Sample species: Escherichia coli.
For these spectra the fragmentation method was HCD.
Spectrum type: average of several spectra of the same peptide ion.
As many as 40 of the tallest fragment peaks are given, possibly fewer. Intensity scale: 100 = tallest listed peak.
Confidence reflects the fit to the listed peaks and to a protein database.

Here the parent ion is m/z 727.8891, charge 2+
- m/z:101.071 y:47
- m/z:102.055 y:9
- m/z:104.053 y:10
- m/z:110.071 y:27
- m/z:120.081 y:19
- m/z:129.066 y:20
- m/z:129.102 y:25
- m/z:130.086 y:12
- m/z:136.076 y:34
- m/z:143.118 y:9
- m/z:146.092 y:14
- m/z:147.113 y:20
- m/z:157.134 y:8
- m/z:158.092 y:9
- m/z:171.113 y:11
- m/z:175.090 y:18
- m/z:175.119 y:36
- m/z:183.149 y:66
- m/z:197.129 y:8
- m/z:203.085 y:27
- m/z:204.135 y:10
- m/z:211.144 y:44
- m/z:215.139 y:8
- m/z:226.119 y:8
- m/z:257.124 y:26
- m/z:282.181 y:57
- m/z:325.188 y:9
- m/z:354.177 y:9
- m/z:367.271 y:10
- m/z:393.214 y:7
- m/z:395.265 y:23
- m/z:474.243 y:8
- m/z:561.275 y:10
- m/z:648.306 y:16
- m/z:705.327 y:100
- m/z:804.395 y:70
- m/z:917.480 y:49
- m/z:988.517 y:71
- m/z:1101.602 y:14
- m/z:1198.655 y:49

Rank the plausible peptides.
AGQPIALVGSSGGQGR
Posterior probability: 0.99

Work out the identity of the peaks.
705.327 (y(8)), 988.517 (y(11)), 804.395 (y(9)), 183.149 (internal PI-CO), 282.181 (internal PIA), 917.480 (y(10)), 1198.655 (y(13)), 101.071 (a(2)), 211.144 (internal PI), 175.119 (y(1)), 257.124 (b(3)), 395.265 (internal PIAL), 129.066 (b(2)), 648.306 (y(7)), 1101.602 (y(12)), 561.275 (y(6)), 158.092 (y(1)-NH3), 354.177 (b(4)), 474.243 (y(5)), 226.119 (internal QP)

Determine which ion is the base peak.
The peak at m/z 705.327 is the ion y(8), which here means the last 8 residues (GSSGGQGR), charge 1+.

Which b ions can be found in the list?
b2, b3 and b4.